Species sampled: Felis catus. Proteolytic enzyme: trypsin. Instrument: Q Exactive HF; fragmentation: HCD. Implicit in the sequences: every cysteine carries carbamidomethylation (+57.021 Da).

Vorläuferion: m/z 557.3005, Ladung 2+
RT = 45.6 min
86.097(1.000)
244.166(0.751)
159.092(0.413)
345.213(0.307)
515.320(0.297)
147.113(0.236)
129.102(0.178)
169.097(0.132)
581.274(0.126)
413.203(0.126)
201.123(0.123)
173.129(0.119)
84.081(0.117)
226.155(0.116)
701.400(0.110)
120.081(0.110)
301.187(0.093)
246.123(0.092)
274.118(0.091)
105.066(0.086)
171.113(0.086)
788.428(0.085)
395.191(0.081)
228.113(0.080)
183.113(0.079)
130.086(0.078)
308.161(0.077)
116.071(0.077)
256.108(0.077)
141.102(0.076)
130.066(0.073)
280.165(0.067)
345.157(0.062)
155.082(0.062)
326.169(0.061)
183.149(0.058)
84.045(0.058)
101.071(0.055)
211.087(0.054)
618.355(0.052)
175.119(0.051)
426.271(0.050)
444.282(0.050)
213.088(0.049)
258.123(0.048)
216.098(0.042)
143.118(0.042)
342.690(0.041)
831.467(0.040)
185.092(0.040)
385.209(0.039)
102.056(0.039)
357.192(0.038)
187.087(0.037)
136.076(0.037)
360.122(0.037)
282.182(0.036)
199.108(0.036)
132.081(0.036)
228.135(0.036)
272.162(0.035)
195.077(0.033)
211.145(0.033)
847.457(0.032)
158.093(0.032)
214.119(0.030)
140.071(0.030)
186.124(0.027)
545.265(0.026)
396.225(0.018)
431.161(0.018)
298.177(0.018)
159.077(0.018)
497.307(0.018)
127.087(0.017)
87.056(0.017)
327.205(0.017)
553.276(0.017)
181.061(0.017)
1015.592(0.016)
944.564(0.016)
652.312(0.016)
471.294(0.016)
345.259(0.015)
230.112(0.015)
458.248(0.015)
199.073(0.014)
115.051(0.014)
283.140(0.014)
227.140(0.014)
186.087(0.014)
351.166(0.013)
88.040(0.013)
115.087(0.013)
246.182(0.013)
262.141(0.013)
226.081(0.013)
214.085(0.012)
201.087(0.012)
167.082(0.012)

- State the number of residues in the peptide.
  10 residues long.

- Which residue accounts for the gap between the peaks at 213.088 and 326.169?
  The two peaks differ by 113.081; this matches leucine or isoleucine (L/I), residue mass 113.084.

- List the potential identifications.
  #1 [Gln->pyro-Glu]-QTLSWAVTPK: 0.99

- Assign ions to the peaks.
  84.045  a1
84.081  K-NH3 immonium
86.097  L/I immonium
101.071  Q immonium
129.102  y1-H2O
130.086  y1-NH3
143.118  int. AV-CO
147.113  y1
159.092  W immonium
171.113  int. AV
173.129  int. LS-CO
183.113  int. LS-H2O
185.092  a2
195.077  b2-H2O
199.108  int. TP
201.123  int. LS
213.088  b2
226.155  y2-H2O
227.140  y2-NH3
244.166  y2
246.123  int. SW-CO
256.108  int. SW-H2O
258.123  int. WA
272.162  int. AVT
274.118  int. SW
298.177  a3
308.161  b3-H2O
326.169  b3
327.205  y3-H2O
342.690  y6-NH3++
345.157  int. SWA
345.213  y3
357.192  int. WAV
385.209  a4
395.191  b4-H2O
413.203  b4
426.271  y4-H2O
444.282  y4
497.307  y5-H2O
515.320  y5
581.274  b5-H2O
652.312  b6-H2O
701.400  y6
788.428  y7

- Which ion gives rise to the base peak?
  The ion at m/z 86.097 is L/I immonium, corresponding to the immonium ion of leucine or isoleucine.

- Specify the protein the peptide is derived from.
  Alpha-2-macroglobulin (A2M, A0ABI7YCN6), residues 844 to 853.

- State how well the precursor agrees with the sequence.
  Taking 557.3006 as the calculated m/z, the error equals -0.1 ppm.

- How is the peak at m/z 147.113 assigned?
  The annotation at m/z 147.113 is y1, which stands for the last residue (K), charge 1+.